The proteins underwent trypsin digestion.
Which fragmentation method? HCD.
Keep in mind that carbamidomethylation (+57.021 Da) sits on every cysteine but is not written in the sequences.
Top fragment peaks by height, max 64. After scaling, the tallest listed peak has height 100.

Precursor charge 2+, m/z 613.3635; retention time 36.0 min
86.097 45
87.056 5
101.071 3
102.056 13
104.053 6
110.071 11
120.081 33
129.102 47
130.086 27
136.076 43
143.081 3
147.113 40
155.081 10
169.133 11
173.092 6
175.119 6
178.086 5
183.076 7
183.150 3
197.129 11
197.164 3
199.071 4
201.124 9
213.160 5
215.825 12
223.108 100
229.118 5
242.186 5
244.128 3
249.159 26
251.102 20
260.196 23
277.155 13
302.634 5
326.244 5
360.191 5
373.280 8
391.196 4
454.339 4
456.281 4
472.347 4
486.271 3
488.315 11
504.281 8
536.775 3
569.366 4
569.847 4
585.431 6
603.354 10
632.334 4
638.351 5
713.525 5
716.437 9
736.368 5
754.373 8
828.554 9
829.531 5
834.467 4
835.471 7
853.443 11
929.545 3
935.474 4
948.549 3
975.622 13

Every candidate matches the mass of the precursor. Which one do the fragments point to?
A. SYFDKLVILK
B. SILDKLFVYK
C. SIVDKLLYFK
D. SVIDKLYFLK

A: SYFDKLVILK. b and y ions matched in the spectrum: 13 for A, 3 for B, 3 for C and 3 for D.

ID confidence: almost certain, 99%
Interpreted peaks: imm L/I at 86.097; imm F at 120.081; y1-H2O at 129.102; y1-NH3 at 130.086; imm Y at 136.076; y1 at 147.113; internal LV at 213.160; a2 at 223.108; y2-H2O at 242.186; internal DK at 244.128; b2 at 251.102; y2 at 260.196; internal LVI at 326.244; y3 at 373.280; internal FDK at 391.196; y4-H2O at 454.339; internal DKLV at 456.281; y4 at 472.347; y8(2+) at 488.315; internal FDKL at 504.281; y9(2+) at 569.847; y5 at 585.431; y6 at 713.525; b6-H2O at 736.368; b6 at 754.373; y7 at 828.554; b7 at 853.443; y8 at 975.622